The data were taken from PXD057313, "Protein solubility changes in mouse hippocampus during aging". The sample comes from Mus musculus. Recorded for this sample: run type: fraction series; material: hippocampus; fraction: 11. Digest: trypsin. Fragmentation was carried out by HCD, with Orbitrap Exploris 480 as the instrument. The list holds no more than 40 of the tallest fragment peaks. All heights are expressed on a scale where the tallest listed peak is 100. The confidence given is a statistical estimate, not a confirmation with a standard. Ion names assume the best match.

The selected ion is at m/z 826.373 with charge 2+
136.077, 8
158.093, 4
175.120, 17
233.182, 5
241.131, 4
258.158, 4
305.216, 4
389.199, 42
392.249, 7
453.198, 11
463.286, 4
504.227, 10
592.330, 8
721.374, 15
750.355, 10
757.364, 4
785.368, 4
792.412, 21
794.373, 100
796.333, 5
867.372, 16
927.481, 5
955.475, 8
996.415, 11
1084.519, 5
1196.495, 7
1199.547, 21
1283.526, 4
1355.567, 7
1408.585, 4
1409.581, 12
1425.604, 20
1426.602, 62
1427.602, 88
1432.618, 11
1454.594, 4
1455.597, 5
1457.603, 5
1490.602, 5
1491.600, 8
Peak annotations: {"p-64^2": 794.373, "y(3)-64": 389.199, "b(5)": 792.412, "b(8)": 1199.547, "y(1)": 175.120, "y(7)-64": 867.372, "b(4)": 721.374, "y(8)-64": 996.415, "y(3)": 453.198, "y(4)-64": 504.227, "b(6)": 955.475, "imm Y": 136.077, "b(3)": 592.330, "y(10)-64": 1196.495, "b(1)": 392.249, "b(7)": 1084.519, "y(6)-64": 796.333, "a(6)": 927.481, "y(1)-17": 158.093, "b(2)": 463.286, "cleaved tag": 305.216}
Putative IDs:
  (+304.21)-SAEEAYEDM(+15.99)MR (confidence 0.55)
  (+304.21)-SAEEAYEDMM(+15.99)R (confidence 0.45)
Same sequence; the site is what is uncertain.
From protein: Protein bassoon (Bsn, O88737)
Precursor neutral mass: 1650.731 Da